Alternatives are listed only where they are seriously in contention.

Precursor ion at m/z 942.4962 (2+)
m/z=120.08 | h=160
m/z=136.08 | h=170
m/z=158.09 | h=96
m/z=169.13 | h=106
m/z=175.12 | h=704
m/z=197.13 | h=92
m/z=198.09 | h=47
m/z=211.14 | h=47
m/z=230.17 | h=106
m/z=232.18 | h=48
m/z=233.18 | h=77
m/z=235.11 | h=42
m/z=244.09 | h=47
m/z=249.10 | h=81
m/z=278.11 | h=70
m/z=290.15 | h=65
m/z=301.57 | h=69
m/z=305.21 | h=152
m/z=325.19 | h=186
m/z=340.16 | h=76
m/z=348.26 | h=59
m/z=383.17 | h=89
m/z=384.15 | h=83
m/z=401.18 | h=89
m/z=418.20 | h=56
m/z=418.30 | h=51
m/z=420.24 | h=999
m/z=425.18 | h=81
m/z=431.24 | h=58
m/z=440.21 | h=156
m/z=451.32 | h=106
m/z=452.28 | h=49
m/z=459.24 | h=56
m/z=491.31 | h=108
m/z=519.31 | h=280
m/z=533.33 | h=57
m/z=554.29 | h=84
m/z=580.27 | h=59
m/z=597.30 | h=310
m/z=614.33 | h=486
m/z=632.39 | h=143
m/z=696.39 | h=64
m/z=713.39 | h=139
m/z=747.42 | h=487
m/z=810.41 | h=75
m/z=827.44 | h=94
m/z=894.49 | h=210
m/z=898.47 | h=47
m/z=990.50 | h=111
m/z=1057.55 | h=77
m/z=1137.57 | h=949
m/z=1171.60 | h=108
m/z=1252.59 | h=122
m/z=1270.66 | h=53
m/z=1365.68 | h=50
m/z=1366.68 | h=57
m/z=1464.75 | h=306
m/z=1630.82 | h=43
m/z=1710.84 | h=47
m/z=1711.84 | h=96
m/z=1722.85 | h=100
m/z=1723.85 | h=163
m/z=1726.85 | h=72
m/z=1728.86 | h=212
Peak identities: 175.12 = y1 +R, 290.15 = y2 +D, 418.20 = y3 +Q, 614.33 = y5 +PV, 713.39 = y6 +V, 827.44 = y7 +N, 990.50 = y8 +Y, 1137.57 = y9 +F, 1252.59 = y10 +D, 1365.68 = y11 +L, 1464.75 = y12 +V, 420.24 = b1 +(tmtpro)-D, 519.31 = b2 +V, 632.39 = b3 +L, 747.42 = b4 +D, 894.49 = b5 +F, 1057.55 = b6 +Y, 1171.60 = b7 +N, 1270.66 = b8 +V, 158.09 = y1-NH3, 401.18 = y3-NH3, 597.30 = y5-NH3, 810.41 = y7-NH3, 491.31 = a2, 169.13 = VP-CO internal, 197.13 = VP internal, 244.09 = QD internal, 278.11 = YN internal, 325.19 = PVQ internal, 425.18 = FYN internal, 440.21 = PVQD internal, 120.08 = imm F, 136.08 = imm Y, 305.21 = tag ion, 1366.68 = y11 13C
Possible sequences:
  (tmtpro)-DVLDFYNVPVQDR (secure, 99%)
Monoisotopic mass: 1882.9750 Da; Mass error: +1.5 ppm; Matched intensity: 77%; Bonds covered: 11 of 12; Precursor neutral mass: 1882.978 Da

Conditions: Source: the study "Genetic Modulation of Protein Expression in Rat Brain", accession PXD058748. Source organism: Rattus norvegicus. The sample: material: whole brain. Protease used: trypsin. These are HCD spectra acquired on Orbitrap Fusion.